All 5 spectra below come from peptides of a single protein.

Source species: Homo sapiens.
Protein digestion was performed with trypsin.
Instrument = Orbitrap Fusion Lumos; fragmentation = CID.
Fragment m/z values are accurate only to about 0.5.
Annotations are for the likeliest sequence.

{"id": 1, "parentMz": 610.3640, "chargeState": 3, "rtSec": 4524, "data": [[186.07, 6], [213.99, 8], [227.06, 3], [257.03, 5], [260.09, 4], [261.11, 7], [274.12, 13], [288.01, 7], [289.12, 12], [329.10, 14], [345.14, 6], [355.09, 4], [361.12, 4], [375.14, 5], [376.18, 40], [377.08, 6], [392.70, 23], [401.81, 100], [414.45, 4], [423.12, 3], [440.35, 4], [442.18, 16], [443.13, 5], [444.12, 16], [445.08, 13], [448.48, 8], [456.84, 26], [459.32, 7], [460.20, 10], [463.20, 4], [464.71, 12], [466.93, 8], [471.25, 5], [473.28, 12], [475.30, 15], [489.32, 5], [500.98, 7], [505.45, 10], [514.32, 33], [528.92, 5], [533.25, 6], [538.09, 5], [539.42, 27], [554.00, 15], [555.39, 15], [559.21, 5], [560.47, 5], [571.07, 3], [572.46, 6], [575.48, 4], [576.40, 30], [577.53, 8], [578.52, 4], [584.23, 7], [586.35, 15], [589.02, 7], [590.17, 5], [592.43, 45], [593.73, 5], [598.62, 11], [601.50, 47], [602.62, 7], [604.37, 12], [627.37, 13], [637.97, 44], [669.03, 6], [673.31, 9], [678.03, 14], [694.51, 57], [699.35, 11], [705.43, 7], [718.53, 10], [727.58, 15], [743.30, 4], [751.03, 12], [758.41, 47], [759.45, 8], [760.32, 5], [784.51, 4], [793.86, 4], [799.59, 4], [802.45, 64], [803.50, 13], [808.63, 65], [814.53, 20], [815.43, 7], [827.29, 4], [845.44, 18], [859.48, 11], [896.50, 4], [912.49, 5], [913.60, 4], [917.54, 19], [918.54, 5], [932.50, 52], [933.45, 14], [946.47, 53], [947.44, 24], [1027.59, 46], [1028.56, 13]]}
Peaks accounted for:
- y1, 376.18
- y2, 475.30
- y3, 576.40
- y4, 705.43
- y5, 802.45
- y5 2+, 401.81
- y6, 917.54
- y6 2+, 459.32
- y7 2+, 637.97
- y8 2+, 694.51
- y9 2+, 751.03
- y10 2+, 808.63
- b2, 213.99
- b3, 329.10
- b4, 442.18
- b5, 555.39
- b6, 912.49
- b6 2+, 456.84
- b7, 1027.59
- b7 2+, 514.32
- b9 2+, 627.37
- b10 2+, 678.03
- b11 2+, 727.58
- b7-H2O 2+, 505.45
- b8-H2O 2+, 554.00
- b11-H2O 2+, 718.53
- a2, 186.07
- parent-H2O 3+, 604.37
- y1 iso1, 377.08
- b4 iso1, 443.13
- y3 iso1, 577.53
- y5 iso1, 803.50
- y6 iso1, 918.54
- b7 iso1, 1028.56
Suggested sequence: NVDILK[TMT6plex]DPETVK[TMT6plex] 99%

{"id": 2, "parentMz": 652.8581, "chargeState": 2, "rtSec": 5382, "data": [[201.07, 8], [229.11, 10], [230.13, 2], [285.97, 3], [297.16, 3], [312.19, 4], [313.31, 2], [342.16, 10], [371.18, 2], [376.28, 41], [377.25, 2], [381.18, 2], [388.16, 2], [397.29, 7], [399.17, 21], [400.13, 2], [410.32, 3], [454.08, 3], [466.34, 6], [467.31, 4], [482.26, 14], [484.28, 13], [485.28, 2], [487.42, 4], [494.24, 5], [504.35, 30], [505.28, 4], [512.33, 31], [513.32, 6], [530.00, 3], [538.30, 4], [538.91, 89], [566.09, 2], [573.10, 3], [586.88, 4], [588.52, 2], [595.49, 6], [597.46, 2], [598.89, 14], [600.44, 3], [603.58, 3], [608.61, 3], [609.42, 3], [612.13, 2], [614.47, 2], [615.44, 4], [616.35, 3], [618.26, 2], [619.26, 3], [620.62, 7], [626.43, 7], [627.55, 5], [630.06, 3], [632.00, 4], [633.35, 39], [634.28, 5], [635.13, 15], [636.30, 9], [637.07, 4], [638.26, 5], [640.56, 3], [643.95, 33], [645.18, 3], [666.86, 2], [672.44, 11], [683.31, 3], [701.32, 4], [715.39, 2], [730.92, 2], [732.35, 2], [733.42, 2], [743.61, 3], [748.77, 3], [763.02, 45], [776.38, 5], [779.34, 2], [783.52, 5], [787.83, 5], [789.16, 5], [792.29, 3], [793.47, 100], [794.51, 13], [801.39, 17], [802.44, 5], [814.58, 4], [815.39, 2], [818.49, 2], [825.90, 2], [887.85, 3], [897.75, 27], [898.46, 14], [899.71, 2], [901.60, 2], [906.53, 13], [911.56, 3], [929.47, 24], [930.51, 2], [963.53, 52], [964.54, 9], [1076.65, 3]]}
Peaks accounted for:
- y1, 376.28
- y2, 504.35
- y3, 633.35
- y4, 793.47
- y5, 906.53
- y6, 963.53
- y6 2+, 482.26
- y7, 1076.65
- y7 2+, 538.91
- b2, 229.11
- b3, 342.16
- b4, 399.17
- b5, 512.33
- b6, 672.44
- b7, 801.39
- b8, 929.47
- y4-NH3, 776.38
- a2, 201.07
- a5, 484.28
- parent-H2O 2+, 643.95
- y1 iso1, 377.25
- b4 iso1, 400.13
- y2 iso1, 505.28
- b5 iso1, 513.32
- y3 iso1, 634.28
- y4 iso1, 794.51
- b7 iso1, 802.44
- b8 iso1, 930.51
- y6 iso1, 964.54
Suggested sequence: DLLGLC[Carbamidomethyl]EQK[TMT6plex] 99%

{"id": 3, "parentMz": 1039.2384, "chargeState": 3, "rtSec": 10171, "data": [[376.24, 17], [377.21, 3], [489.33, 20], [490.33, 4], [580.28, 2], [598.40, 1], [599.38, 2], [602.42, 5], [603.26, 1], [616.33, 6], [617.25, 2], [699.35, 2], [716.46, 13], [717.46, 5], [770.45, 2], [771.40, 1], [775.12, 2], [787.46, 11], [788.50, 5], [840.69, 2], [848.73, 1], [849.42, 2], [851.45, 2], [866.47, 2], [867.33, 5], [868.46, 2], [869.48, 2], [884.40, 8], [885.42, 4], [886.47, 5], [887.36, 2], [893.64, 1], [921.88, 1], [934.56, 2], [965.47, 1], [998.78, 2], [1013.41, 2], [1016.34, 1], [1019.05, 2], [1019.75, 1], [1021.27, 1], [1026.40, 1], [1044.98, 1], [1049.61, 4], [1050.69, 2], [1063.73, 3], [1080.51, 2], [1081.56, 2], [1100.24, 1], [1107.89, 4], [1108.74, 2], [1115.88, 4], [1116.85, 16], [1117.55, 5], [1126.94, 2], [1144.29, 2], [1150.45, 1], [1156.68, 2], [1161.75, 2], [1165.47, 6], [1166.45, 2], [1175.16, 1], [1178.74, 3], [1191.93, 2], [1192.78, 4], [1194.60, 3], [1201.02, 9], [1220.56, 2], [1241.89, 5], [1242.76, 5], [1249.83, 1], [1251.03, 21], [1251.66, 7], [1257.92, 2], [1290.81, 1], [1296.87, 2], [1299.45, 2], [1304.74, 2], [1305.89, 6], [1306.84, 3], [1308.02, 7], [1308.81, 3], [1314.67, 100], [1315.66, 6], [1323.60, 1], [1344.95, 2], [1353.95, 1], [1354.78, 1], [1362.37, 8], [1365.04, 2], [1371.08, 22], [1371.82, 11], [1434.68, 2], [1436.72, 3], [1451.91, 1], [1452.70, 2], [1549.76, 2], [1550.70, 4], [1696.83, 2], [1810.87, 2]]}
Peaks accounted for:
- y1, 376.24
- y2, 489.33
- y3, 602.42
- y4, 716.46
- y5, 787.46
- y6, 886.47
- y7, 1049.61
- y8, 1178.74
- y15 2+, 1019.05
- y17 2+, 1116.85
- y20 2+, 1251.03
- b6, 616.33
- b9, 884.40
- b11, 1080.51
- b12, 1194.60
- b14, 1436.72
- b15, 1549.76
- b16, 1696.83
- b22 2+, 1201.02
- b24 2+, 1314.67
- b25 2+, 1371.08
- y4-NH3, 699.35
- b9-H2O, 866.47
- b9-NH3, 867.33
- y1 iso1, 377.21
- y2 iso1, 490.33
- y3 iso1, 603.26
- b6 iso1, 617.25
- y4 iso1, 717.46
- y5 iso1, 788.50
- b9-NH3 iso1, 868.46
- b9 iso1, 885.42
- y6 iso1, 887.36
- y7 iso1, 1050.69
Suggested sequence: ISTSLNPGNPVNNQIFLQEYVANLLK[TMT6plex] 99%

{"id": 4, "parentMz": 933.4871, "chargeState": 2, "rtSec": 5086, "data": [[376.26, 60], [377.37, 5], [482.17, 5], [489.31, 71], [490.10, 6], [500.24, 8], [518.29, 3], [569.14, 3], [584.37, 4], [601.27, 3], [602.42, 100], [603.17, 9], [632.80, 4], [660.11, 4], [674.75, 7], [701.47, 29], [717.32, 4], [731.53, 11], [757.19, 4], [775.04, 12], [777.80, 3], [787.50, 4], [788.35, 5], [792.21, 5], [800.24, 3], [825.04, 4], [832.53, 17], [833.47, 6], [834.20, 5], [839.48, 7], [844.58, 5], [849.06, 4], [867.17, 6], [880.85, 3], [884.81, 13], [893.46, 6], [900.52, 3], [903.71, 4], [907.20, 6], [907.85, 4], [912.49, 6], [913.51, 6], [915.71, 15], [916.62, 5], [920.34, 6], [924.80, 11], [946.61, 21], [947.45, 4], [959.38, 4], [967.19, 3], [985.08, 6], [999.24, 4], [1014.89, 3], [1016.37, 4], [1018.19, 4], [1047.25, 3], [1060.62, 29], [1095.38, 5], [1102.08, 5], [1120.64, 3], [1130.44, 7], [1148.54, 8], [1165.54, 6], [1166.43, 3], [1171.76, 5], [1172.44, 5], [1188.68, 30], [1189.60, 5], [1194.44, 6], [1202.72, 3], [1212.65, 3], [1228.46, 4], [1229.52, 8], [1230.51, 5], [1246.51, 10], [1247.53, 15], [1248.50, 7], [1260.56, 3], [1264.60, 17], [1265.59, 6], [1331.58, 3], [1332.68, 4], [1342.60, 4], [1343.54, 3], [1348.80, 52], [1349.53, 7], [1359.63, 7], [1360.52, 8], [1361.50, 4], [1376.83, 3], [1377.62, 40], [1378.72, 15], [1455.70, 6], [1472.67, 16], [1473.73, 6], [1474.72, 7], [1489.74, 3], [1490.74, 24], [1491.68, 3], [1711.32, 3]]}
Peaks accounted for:
- y1, 376.26
- y2, 489.31
- y3, 602.42
- y4, 701.47
- y5, 832.53
- y6, 946.61
- y7, 1060.62
- y8, 1188.68
- y9, 1348.80
- y10 2+, 731.53
- y11 2+, 775.04
- y12 2+, 839.48
- b5, 518.29
- b8, 920.34
- b10, 1165.54
- b11, 1264.60
- b12, 1377.62
- b13, 1490.74
- b5-H2O, 500.24
- b7-H2O, 788.35
- b9-H2O, 1016.37
- b10-NH3, 1148.54
- b11-H2O, 1246.51
- b11-NH3, 1247.53
- b12-H2O, 1359.63
- b12-NH3, 1360.52
- b13-H2O, 1472.67
- parent-H2O 2+, 924.80
- y1 iso1, 377.37
- y5 iso1, 833.47
- y6 iso1, 947.45
- b10 iso1, 1166.43
- y8 iso1, 1189.60
- b11-NH3 iso1, 1248.50
- b11 iso1, 1265.59
- b12-NH3 iso1, 1361.50
- b12 iso1, 1378.72
- b13 iso1, 1491.68
Suggested sequence: TSESLC[Carbamidomethyl]QNNMVILK[TMT6plex] 99%

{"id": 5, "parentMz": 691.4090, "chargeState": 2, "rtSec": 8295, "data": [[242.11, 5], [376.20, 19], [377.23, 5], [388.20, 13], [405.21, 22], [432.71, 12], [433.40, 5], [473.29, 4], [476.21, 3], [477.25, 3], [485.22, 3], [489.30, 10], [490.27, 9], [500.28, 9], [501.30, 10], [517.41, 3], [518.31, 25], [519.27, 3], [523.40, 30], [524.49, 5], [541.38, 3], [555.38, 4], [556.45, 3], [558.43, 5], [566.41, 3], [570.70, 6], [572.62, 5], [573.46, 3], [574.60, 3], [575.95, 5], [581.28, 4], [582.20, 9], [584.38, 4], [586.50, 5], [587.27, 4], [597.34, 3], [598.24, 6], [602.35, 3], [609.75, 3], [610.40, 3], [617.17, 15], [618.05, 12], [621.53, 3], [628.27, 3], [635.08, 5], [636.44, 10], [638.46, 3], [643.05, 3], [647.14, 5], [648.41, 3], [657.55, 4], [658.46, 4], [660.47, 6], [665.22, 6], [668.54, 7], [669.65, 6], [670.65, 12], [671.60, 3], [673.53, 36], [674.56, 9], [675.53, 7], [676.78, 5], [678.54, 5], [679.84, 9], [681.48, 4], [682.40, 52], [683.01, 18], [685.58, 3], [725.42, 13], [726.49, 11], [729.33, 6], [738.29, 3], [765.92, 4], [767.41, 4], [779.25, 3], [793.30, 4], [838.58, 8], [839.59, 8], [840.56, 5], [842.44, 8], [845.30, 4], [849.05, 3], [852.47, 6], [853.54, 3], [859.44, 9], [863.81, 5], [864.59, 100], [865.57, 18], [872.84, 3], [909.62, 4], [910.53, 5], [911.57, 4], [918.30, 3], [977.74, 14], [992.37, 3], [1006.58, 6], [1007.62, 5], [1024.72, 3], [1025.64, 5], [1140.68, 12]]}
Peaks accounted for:
- y1, 376.20
- y2, 523.40
- y3, 636.44
- y4, 767.41
- y5, 864.59
- y5 2+, 432.71
- y6, 977.74
- y6 2+, 489.30
- y7, 1140.68
- b2, 242.11
- b3, 405.21
- b4, 518.31
- b7, 859.44
- b8, 1006.58
- b3-NH3, 388.20
- b4-H2O, 500.28
- b4-NH3, 501.30
- b5-H2O, 597.34
- b6-NH3, 729.33
- b7-NH3, 842.44
- parent-H2O 2+, 682.40
- b4 iso1, 519.27
- y2 iso1, 524.49
- y5 iso1, 865.57
- b8 iso1, 1007.62
Suggested sequence: QLYLPMLFK[TMT6plex] 99%

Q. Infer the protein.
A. Exportin-1 (XPO1, O14980).

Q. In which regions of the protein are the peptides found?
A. TSESLCQNNMVILK (159-172), QLYLPMLFK (407-415), DLLGLCEQK (523-531), NVDILKDPETVK (675-686), ISTSLNPGNPVNNQIFLQEYVANLLK (958-983).

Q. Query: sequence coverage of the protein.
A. Coverage: 70 of 1071 residues, 7%.